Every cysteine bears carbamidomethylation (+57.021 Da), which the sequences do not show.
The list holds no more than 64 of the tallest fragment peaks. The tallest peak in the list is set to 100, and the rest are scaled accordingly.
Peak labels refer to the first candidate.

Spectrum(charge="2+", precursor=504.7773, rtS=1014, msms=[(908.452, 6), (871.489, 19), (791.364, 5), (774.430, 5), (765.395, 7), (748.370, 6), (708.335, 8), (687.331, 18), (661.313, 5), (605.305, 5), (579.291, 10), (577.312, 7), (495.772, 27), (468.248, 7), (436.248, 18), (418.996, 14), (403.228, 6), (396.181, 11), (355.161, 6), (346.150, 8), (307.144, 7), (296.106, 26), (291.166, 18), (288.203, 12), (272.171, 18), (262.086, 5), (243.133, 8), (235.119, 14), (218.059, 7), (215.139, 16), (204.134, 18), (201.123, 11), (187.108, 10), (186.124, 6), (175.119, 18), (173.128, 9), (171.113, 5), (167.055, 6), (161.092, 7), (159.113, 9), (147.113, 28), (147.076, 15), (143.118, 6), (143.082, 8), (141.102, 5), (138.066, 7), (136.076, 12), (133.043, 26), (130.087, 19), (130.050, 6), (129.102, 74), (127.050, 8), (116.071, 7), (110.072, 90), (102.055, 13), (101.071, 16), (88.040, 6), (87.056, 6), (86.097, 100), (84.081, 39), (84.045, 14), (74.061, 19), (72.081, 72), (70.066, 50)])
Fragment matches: 147.11 = y1 | 204.13 = y2 | 291.17 = y3 | 774.43 = y7 | 871.49 = y8 | 436.25 = y8++ | 235.12 = b2 | 605.31 = b5 | 129.10 = y1-H2O | 130.09 = y1-NH3 | 186.12 = y2-H2O | 187.11 = y2-NH3 | 346.15 = b3-H2O | 577.31 = a5 | 495.77 = p-H2O++ | 355.16 = internal PEQ | 468.25 = internal PEQL | 70.07 = P immonium | 84.05 = E-H2O immonium | 84.08 = K-NH3 immonium | 86.10 = L/I immonium | 101.07 = Q immonium | 102.06 = E immonium | 110.07 = H immonium
Interpretation: HPEQLISGK (prob. 0.99)
Theoretical neutral mass: 1007.5400 Da
Explained intensity: 57%
Observed mass: 1007.540 Da
Residues whose order the peaks leave open: E3-L5

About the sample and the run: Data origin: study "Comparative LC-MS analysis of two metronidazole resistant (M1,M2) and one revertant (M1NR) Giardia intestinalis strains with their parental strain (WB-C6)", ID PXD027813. Species: Giardia lamblia ATCC 50803. Trophozoites grown to 80% confluence in TYI-S-33, PBS-washed pellets lysed in octyl glucopyranoside/6 M urea, reduced, alkylated, on-filter trypsin digest; label-free 150 min C18 reversed-phase gradient on Q Exactive Plus Orbitrap. Recorded for this sample: material: trophozoite cells; medium: TYI-S-33; strain: WB-C6; genotype: parental, metronidazole sensitive. Enzyme: trypsin. Acquired on Q Exactive Plus with HCD.